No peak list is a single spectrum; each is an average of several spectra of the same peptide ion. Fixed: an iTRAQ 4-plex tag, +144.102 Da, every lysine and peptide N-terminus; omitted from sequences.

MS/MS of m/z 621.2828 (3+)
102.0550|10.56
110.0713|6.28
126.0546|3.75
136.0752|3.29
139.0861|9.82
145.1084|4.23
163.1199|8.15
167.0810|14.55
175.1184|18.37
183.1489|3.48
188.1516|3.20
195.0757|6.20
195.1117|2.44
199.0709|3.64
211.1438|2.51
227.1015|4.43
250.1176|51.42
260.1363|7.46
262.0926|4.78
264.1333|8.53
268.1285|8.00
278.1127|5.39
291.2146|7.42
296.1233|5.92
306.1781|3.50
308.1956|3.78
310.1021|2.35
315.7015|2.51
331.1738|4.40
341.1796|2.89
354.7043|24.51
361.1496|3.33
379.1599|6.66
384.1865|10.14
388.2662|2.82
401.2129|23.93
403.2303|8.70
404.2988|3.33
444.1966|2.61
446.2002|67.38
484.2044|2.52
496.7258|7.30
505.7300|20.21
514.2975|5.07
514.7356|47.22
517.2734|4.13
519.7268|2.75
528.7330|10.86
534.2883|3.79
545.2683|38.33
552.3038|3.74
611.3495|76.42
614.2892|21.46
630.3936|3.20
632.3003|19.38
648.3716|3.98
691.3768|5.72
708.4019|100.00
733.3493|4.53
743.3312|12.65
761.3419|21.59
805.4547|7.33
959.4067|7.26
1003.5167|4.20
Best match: DADVSEES[+79.9663]PPPLPER
Confidence: 0.99
Chemical formula: C73[13C]3H121N19[15N]O32P
Monoisotopic mass: 1860.8264 Da
Intensity explained: 66%
Bonds covered: 12 of 14
Protein match: Tyrosine-protein phosphatase non-receptor type 12 (Ptpn12, P35831)
Species: Mus musculus
Stretches of unproven order: E7-S8, P13-E14
Fragment assignments: {"102.0550": "immonium E", "145.1084": "tag ion", "175.1184": "y1", "183.1489": "internal PL-CO", "195.1117": "internal PP", "211.1438": "internal PL", "227.1015": "internal PE", "260.1363": "b1", "306.1781": "y5^2", "308.1956": "internal PPL", "331.1738": "b2", "354.7043": "y6^2", "384.1865": "y3-NH3", "401.2129": "y3", "403.2303": "y7^2", "446.2002": "b3", "514.2975": "y4", "517.2734": "a4", "534.2883": "internal PPLPE", "545.2683": "b4", "611.3495": "y5", "614.2892": "b5-H2O", "632.3003": "b5", "691.3768": "y6-NH3", "708.4019": "y6", "733.3493": "a6", "743.3312": "b6-H2O", "761.3419": "b6", "805.4547": "y7", "959.4067": "b8-H3PO4", "1003.5167": "y9-H3PO4"}

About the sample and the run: The sample analysed here came from Mus musculus. Acquired with HCD fragmentation.